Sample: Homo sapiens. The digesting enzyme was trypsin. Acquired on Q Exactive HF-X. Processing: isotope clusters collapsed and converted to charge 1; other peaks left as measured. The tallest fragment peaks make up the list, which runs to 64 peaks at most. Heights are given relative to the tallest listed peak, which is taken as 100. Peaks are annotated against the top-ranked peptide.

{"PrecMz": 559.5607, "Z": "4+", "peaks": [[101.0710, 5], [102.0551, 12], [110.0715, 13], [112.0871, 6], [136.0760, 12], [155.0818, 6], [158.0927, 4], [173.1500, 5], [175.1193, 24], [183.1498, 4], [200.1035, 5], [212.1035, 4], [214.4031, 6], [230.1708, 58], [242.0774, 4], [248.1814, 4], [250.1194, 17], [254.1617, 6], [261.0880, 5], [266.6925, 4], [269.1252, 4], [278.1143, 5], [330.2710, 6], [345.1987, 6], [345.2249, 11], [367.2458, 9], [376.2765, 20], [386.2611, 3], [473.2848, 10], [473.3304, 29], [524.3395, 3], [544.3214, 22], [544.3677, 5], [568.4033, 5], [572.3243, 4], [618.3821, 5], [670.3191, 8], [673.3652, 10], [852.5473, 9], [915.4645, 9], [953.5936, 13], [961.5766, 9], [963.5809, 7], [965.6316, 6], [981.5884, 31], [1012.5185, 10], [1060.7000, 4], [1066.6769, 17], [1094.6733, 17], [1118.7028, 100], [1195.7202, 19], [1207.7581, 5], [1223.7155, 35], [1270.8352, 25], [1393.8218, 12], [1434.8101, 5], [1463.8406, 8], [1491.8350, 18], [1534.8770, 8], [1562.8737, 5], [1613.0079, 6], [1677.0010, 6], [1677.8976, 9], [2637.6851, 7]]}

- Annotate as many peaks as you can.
  175.1193 [y1 +R], 345.2249 [y3 +AV], 473.2848 [y4 +Q], 544.3214 [y5 +A], 673.3652 [y6 +E], 915.4645 [y10], 1012.5185 [y11 +P], 254.1617 [b2 +RP], 367.2458 [b3 +I], 981.5884 [b6 +PC[Carbamidomethyl]K[TMT6plex]], 1094.6733 [b7 +L], 1223.7155 [b8 +E], 1434.8101 [b11 +PGG], 1491.8350 [b12 +G], 1562.8737 [b13 +A], 158.0927 [y1-NH3], 963.5809 [b6-H2O], 953.5936 [a6], 1066.6769 [a7], 1195.7202 [a8], 1463.8406 [a12], 1534.8770 [a13], 212.1035 [internal-PGG], 269.1252 [internal-PGGG], 101.0710 [immonium Q], 102.0551 [immonium E], 112.0871 [immonium R-NH3], 230.1708 [tag ion]

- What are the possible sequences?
  RPIPC[Carbamidomethyl]K[TMT6plex]LEPGGGAEAQAVR, confident, 99%

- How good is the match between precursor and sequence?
  The calculated m/z comes out at 559.5612, for an error of -0.9 ppm.

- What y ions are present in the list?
  y1, y3, y4, y5, y6, y10 and y11.

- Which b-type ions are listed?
  b2, b3, b6, b7, b8, b11, b12 and b13.

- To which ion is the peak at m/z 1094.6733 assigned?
  m/z 1094.6733, ion b7, the first 7 residues (RPIPCKL), charge 1+.